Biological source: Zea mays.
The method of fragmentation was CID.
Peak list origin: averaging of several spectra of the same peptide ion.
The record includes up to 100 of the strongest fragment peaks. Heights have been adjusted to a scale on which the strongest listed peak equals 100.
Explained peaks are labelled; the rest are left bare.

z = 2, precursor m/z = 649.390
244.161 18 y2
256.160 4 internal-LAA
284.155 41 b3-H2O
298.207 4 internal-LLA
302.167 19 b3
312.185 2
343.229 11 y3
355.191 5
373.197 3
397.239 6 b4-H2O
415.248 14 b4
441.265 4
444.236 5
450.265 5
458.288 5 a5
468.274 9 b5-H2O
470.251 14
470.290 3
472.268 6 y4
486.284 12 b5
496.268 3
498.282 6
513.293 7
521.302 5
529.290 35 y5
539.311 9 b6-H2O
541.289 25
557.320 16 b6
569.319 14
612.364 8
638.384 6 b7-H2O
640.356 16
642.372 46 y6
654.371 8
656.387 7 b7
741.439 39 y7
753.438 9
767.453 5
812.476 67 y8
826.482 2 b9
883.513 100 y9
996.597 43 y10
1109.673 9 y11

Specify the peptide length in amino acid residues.
13 residues long.

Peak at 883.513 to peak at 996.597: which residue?
Peak-to-peak difference 113.084; matches leucine or isoleucine (L/I), residue mass 113.084.

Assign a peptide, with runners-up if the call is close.
STLLAAVLGEVPK (very strong)

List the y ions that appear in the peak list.
y2, y3, y4, y5, y6, y7, y8, y9, y10 and y11.

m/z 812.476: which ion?
The signal at m/z 812.476 corresponds to y8, namely the last 8 residues (AVLGEVPK), charge 1+.